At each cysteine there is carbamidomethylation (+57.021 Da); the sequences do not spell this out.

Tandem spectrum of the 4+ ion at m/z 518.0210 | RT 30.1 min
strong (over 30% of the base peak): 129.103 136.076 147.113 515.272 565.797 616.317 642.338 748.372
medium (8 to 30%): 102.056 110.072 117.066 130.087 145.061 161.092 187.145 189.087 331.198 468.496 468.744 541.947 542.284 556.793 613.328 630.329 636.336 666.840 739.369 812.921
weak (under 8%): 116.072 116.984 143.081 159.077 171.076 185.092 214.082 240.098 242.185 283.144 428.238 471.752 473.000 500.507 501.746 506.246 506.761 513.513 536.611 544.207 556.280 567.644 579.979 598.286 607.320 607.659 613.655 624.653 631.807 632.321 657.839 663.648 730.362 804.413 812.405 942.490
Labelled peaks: y1 +K = 147.113, y7^2 = 428.238, y8 +S = 942.490, y8^2 = 471.752, y9^2 +S = 515.272, y10^2 +T = 565.797, y11^2 +T = 616.317, y12^2 +T = 666.840, y13^2 +Y = 748.372, y14^3 +K = 541.947, y16^3 +TI = 613.328, y17^3 +S = 642.338, b2 +GS = 145.061, y1-H2O = 129.103, y1-NH3 = 130.087, y9-NH3^2 = 506.761, y10-H2O^2 = 556.793, y11-H2O^2 = 607.320, y12-H2O^2 = 657.839, y13-H2O^2 = 739.369, b3-H2O = 214.082, a2 = 117.066, prec-H2O^4 = 513.513, internal ST-CO = 161.092, internal ST-H2O = 171.076, internal ST = 189.087, internal IK = 242.185, Y immonium = 136.076, y14^3 iso1 = 542.284
First choice: GSSTIKYTTTSSSSRKSYK
Confidence: very strong
Precursor error: +5.4 ppm
Precursor neutral mass: 2068.055 Da

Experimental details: Sample origin: Homo sapiens. Sample details: method: Q Exactive, LC-MS/MS. Ion dissociation was performed by HCD.